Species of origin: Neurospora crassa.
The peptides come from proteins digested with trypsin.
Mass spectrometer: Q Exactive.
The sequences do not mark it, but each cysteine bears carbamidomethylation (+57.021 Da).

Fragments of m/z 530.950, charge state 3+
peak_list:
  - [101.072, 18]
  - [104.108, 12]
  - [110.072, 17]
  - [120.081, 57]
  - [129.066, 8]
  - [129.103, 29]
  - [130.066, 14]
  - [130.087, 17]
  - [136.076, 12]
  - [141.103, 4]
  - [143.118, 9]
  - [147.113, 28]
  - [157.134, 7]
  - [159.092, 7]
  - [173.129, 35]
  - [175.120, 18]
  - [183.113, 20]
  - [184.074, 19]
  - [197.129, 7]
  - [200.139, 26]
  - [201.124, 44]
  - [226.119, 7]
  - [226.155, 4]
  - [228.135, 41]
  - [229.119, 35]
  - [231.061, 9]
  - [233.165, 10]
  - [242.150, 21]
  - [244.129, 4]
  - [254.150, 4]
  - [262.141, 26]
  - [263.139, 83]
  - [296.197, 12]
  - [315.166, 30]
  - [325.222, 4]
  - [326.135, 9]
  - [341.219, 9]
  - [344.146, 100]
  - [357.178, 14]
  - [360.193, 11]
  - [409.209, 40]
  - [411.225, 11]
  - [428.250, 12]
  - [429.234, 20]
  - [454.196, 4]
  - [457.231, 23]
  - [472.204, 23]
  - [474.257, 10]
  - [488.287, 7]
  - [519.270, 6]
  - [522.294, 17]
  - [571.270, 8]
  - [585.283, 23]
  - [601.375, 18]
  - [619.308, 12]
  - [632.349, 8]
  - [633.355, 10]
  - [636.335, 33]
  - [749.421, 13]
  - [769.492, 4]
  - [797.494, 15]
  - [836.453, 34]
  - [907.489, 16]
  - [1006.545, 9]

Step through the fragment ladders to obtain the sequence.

The precursor appears at m/z 530.950 with charge 3+; its neutral mass is 1589.828 Da.

Reading the y ions from the C-terminus, with water plus a proton (19.018) as the start:
y1 147.113: +128.095 = K
y2 262.141: +115.028 = D
y3 409.209: +147.068 = F
y4 522.294: +113.085 = L/I
y5 636.335: +114.041 = N
y6 749.421: +113.086 = L/I
y7 836.453: +87.032 = S
y8 907.489: +71.036 = A
Between the last y ion and the whole peptide (MH+): 683.35 = an unresolved gap

b series, N-terminal end first, starting from the mass of a proton (1.007):
b2 229.119: +228.112 = a gap, perhaps D + L/I, or E + V, or M + P
b3 344.146: +115.027 = D
b4 457.231: +113.085 = L/I
b5 585.283: +128.052 = Q

b 585.283 plus y 907.489 differs from the neutral mass plus two protons by 99.07 = V

Result: [228.112]DLQVASLNLFDK, incomplete where a mass is shown. Mass does not tell L from I, so L stands for either.

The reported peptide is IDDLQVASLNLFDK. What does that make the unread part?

Gap 228.112 -> ID (228.111)
Its calculated mass is 1589.830 Da, and the precursor gives 1589.828.

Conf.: secure, 99%
Matched peaks: 101.072 (imm Q) | 120.081 (imm F) | 129.103 (y1-H2O) | 130.087 (y1-NH3) | 147.113 (y1) | 200.139 (int QV-CO) | 201.124 (a2) | 228.135 (int QV) | 229.119 (b2) | 231.061 (int DD) | 242.150 (int LQ) | 244.129 (y2-H2O) | 262.141 (y2) | 315.166 (int SLN) | 326.135 (b3-H2O) | 341.219 (int LQV) | 344.146 (b3) | 357.178 (int DLQ) | 409.209 (y3) | 428.250 (int SLNL) | 429.234 (a4) | 457.231 (b4) | 472.204 (int DDLQ) | 488.287 (int LNLF) | 522.294 (y4) | 585.283 (b5) | 619.308 (y5-NH3) | 636.335 (y5) | 749.421 (y6) | 836.453 (y7) | 907.489 (y8)